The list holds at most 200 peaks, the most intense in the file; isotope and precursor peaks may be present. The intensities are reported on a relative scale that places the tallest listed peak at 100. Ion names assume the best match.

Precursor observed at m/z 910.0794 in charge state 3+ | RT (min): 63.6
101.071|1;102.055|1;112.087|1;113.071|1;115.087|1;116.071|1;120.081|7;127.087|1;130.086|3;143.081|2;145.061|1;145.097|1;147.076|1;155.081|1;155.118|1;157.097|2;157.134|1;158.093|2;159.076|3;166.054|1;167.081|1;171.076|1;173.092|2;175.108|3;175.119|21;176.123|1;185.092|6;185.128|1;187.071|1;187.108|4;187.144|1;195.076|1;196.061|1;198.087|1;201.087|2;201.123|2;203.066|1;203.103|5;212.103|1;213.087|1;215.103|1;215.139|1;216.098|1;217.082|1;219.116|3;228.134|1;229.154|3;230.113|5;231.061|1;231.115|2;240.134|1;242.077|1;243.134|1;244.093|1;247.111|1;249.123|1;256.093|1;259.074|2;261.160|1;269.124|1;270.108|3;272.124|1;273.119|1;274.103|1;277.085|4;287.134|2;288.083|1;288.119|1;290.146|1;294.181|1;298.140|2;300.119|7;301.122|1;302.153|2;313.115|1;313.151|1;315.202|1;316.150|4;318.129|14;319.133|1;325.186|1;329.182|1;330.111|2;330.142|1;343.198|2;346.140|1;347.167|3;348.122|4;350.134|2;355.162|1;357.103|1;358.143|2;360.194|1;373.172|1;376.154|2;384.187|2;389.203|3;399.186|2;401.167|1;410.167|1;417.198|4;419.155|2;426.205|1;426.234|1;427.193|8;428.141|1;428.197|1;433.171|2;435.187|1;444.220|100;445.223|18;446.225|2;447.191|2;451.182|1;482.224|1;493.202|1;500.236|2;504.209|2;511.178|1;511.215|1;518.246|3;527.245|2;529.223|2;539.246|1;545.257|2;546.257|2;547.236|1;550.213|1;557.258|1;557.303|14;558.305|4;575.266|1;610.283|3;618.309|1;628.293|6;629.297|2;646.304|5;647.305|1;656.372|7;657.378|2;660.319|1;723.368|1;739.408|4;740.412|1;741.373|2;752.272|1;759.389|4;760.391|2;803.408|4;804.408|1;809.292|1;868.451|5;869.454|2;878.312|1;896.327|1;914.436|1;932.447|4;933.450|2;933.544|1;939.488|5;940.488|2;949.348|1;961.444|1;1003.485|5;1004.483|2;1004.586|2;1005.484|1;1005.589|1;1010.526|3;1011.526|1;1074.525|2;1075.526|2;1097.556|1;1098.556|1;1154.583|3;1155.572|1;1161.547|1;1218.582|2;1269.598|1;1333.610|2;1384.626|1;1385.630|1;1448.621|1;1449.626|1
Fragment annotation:
175.12 y1 +R
290.15 y2 +D
347.17 y3 +G
444.22 y4 +P
557.30 y5 +I
656.37 y6 +V
803.41 y7 +M[Oxidation]
932.45 y8 +E
1003.49 y9 +A
1074.53 y10 +A
1161.55 y11 +S
1218.58 y12 +G
1333.61 y13 +D
1448.62 y14 +D
203.10 b2 +TT
318.13 b3 +D
417.20 b4 +V
518.25 b5 +T
575.27 b6 +G
646.30 b7 +A
759.39 b8 +I
961.44 b10 +SD
158.09 y1-NH3
273.12 y2-NH3
330.14 y3-NH3
426.21 y4-H2O
427.19 y4-NH3
739.41 y7-CH4SO
868.45 y8-CH4SO
914.44 y8-H2O
939.49 y9-CH4SO
1010.53 y10-CH4SO
1097.56 y11-CH4SO
1154.58 y12-CH4SO
1269.60 y13-CH4SO
1384.63 y14-CH4SO
185.09 b2-H2O
300.12 b3-H2O
399.19 b4-H2O
500.24 b5-H2O
557.26 b6-H2O
628.29 b7-H2O
741.37 b8-H2O
175.11 a2
389.20 a4
618.31 a7
933.45 a10
115.09 int. AA-CO
127.09 int. PG-CO
143.08 int. AA
145.06 int. GS
145.10 int. TA-CO
155.08 int. PG
157.13 int. AI-CO
159.08 int. TG
173.09 int. TA
185.13 int. AI
187.07 int. AD
187.11 int. DV-CO
198.09 int. GSA-H2O
201.09 int. AE
201.12 int. VT
203.07 int. SD
212.10 int. TGA-H2O
215.10 int. DV
216.10 int. GSA
217.08 int. TD
219.12 int. M[Oxidation]V-CO
230.11 int. TGA
231.06 int. DD
231.12 int. FT-H2O
247.11 int. M[Oxidation]V
249.12 int. FT
259.07 int. EM[Oxidation]-H2O
270.11 int. PGD
272.12 int. AAE
277.09 int. EM[Oxidation]
287.13 int. GSAA
288.08 int. DDG
288.12 int. TAD
298.14 int. TDV-H2O
316.15 int. TDV
329.18 int. VTGA
330.11 int. AEM[Oxidation]-H2O
343.20 int. TGAI
348.12 int. AEM[Oxidation]
350.13 int. SDF
358.14 int. EM[Oxidation]V-H2O
360.19 int. M[Oxidation]VI
373.17 int. DVTG
376.15 int. EM[Oxidation]V
435.19 int. DFTA
447.19 int. AEM[Oxidation]V
451.18 int. SDFT
102.06 imm(E)
112.09 imm(R-NH3)
120.08 imm(F)
176.12 y1 iso1
301.12 b3-H2O iso1
319.13 b3 iso1
428.20 y4-NH3 iso1
445.22 y4 iso1
446.23 y4 iso2
558.31 y5 iso1
629.30 b7-H2O iso1
647.31 b7 iso1
657.38 y6 iso1
740.41 y7-CH4SO iso1
760.39 b8 iso1
804.41 y7 iso1
869.45 y8-CH4SO iso1
940.49 y9-CH4SO iso1
1004.48 y9 iso1
1005.48 y9 iso2
1011.53 y10-CH4SO iso1
1075.53 y10 iso1
1098.56 y11-CH4SO iso1
1385.63 y14-CH4SO iso1
1449.63 y14 iso1
Potential peptides:
1. TTDVTGAISDFTADDGSAAEM[Oxidation]VIPGDR (99%)
Share of listed intensity explained: 85% | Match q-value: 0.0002 | From protein: Elongation factor Tu (tuf, P33171) | Species: Synechococcus elongatus | Order not shown by the fragments: S9-D10, F11-A13

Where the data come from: Sample from Synechococcus elongatus PCC 7942 = FACHB-805. Isolated thylakoid membranes digested in-solution with trypsin (Rapigest, ammonium bicarbonate), C18 StageTip desalting; nanoLC-MS/MS on a Q Exactive in data-dependent top-10 mode; label-free quantification in Progenesis QI. The sample: strain: PCC 7942; material: isolated thylakoid membranes; genotype: wild type; medium: BG11; treatment: growth light (40 µmol photons m-2 s-1); time: 14 days. The proteins had been digested by trypsin. Instrument of acquisition: Q Exactive.